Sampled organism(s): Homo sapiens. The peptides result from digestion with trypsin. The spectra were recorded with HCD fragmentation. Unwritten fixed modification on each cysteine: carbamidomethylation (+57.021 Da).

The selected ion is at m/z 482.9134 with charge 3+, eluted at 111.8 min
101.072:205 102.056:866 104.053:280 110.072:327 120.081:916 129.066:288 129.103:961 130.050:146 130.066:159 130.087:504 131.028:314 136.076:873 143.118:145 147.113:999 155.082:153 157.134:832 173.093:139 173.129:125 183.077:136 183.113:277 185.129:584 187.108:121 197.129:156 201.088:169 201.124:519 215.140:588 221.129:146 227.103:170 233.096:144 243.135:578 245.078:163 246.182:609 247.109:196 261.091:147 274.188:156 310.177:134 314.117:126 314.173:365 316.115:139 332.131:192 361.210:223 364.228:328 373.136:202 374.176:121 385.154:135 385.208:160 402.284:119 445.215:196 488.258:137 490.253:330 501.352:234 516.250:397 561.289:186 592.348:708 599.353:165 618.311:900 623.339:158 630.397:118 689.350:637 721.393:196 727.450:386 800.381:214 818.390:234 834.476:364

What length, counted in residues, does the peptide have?
14 residues.

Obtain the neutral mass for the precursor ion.
Using (m/z − 1.00728) × 3, the mass is 1445.718 Da.

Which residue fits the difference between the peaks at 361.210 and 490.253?
Difference 129.043, in line with glutamate (E) (residue mass 129.043).

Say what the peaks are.
147.113 is y1, 246.182 is y2, 361.210 is y3, 490.253 is y4, 561.289 is y5, 618.311 is y6, 689.350 is y7, 818.390 is y8, 185.129 is b2, 314.173 is b3, 445.215 is b4, 516.250 is b5, 129.103 is y1-H2O, 130.087 is y1-NH3, 800.381 is y8-H2O, 157.134 is a2, 488.258 is a5, 314.117 is int(EMA-H2O), 316.115 is int(AED), 332.131 is int(EMA), 373.136 is int(GAED), 374.176 is int(LEM), 385.208 is int(AIEA), 102.056 is imm. E, 104.053 is imm. M

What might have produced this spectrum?
ALEMAIEAGAEDVK
Est. probability: 0.99

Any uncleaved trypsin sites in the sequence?
Missed sites: 0.